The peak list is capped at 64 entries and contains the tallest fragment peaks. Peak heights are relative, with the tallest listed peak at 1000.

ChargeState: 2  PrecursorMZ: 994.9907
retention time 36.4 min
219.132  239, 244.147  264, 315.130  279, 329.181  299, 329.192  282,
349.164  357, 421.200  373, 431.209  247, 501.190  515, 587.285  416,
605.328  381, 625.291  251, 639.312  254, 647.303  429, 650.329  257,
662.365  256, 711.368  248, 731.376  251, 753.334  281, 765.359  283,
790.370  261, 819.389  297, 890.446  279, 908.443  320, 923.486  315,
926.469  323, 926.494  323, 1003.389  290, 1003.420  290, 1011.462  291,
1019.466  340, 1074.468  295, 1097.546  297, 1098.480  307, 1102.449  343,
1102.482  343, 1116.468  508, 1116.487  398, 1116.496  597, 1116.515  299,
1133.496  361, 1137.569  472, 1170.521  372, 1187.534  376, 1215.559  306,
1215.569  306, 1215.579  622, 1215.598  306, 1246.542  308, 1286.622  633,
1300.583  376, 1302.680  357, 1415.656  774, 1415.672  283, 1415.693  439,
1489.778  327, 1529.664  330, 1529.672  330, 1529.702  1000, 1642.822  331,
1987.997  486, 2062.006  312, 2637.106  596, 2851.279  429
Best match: LPWHAGTYSCVAENILGTG
Estimated confidence: very strong, 99%
Calculated mass: 1987.9462 Da
Precursor error: +10.4 ppm
Share of listed intensity explained: 25%
Bonds covered: 9 of 18
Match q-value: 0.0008
Organism: Homo sapiens
Neutral mass: 1987.967 Da
Order taken from the database: L1-A5, T7-Y8, S9-C10, L16-G19
Peaks accounted for:
219.132  239 [unassigned], 244.147  264 [unassigned], 315.130  279 [int. AEN], 329.181  299 [y4-H2O], 329.192  282 [unassigned],
349.164  357 [unassigned], 421.200  373 [int. PWH], 431.209  247 [unassigned], 501.190  515 [unassigned], 587.285  416 [unassigned],
605.328  381 [b5], 625.291  251 [unassigned], 639.312  254 [unassigned], 647.303  429 [unassigned], 650.329  257 [unassigned],
662.365  256 [b6], 711.368  248 [unassigned], 731.376  251 [unassigned], 753.334  281 [unassigned], 765.359  283 [b14++],
790.370  261 [unassigned], 819.389  297 [unassigned], 890.446  279 [unassigned], 908.443  320 [b8-H2O], 923.486  315 [unassigned],
926.469  323 [b8], 926.494  323 [unassigned], 1003.389  290 [unassigned], 1003.420  290 [unassigned], 1011.462  291 [unassigned],
1019.466  340 [unassigned], 1074.468  295 [unassigned], 1097.546  297 [unassigned], 1098.480  307 [b10-H2O], 1102.449  343 [unassigned],
1102.482  343 [unassigned], 1116.468  508 [unassigned], 1116.487  398 [unassigned], 1116.496  597 [b10], 1116.515  299 [unassigned],
1133.496  361 [unassigned], 1137.569  472 [unassigned], 1170.521  372 [unassigned], 1187.534  376 [unassigned], 1215.559  306 [b11],
1215.569  306 [unassigned], 1215.579  622 [unassigned], 1215.598  306 [unassigned], 1246.542  308 [unassigned], 1286.622  633 [b12],
1300.583  376 [unassigned], 1302.680  357 [unassigned], 1415.656  774 [b13], 1415.672  283 [unassigned], 1415.693  439 [unassigned],
1489.778  327 [unassigned], 1529.664  330 [unassigned], 1529.672  330 [b14], 1529.702  1000 [unassigned], 1642.822  331 [b15],
1987.997  486 [unassigned], 2062.006  312 [unassigned], 2637.106  596 [unassigned], 2851.279  429 [unassigned]

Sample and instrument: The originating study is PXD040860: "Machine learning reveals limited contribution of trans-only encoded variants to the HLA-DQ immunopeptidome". Source organism: Homo sapiens. The sample: run type: fraction series; strain: IHW09063; material: HLA-homozygous B lymphoblastoid cells; medium: RPMI with 15% fetal bovine serum and sodium pyruvate; extract: HLA-DQ-bound peptides (SPVL3 antibody affinity eluate); fraction: RP-HPLC fraction 25. Prep note: protease digestion skipped. Instrument = TripleTOF 5600.